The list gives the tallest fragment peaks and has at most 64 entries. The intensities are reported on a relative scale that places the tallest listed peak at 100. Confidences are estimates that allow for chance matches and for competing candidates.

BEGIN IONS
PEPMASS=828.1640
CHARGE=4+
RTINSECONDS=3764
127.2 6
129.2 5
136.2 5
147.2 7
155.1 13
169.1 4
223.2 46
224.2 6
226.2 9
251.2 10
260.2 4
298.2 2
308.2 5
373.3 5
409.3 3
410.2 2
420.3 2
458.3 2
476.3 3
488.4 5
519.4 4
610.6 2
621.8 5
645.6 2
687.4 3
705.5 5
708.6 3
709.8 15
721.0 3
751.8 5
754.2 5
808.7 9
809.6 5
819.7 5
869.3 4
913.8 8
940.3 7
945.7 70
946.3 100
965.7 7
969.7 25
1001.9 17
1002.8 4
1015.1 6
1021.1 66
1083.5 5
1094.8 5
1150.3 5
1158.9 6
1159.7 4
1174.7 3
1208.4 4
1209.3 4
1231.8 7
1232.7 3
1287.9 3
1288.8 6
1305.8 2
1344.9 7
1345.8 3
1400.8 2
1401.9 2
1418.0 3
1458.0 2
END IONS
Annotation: y1 = 147.2; y2 = 260.2; y3 = 373.3; y4 = 488.4; y14 2+ = 808.7; y17 2+ = 965.7; y21 2+ = 1208.4; y26 2+ = 1418.0; y26 3+ = 945.7; y28 3+ = 1001.9; b2 = 251.2; b3 = 308.2; b5 = 476.3; y1-H2O = 129.2; a2 = 223.2; imm(Y) = 136.2
ID: SYGPAPGAGHVQEESNLSLQALESRQDDILK (0.98)
Molecular formula: C141H225N41O51
Theoretical neutral mass: 3308.6273 Da
Precursor error: -0.1 ppm
Matched intensity: 34%
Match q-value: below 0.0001

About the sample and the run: Taxon: Homo sapiens. Conditions of this sample: strain: HEK; material: cell lysate; extract: GFP-Trap immunoprecipitation, on-bead trypsin/LysC digest; time: 2 days after transfection. Proteolytic enzyme: trypsin. Data were collected with HCD fragmentation on Orbitrap Fusion. Fragment tolerance: 0.5 m/z.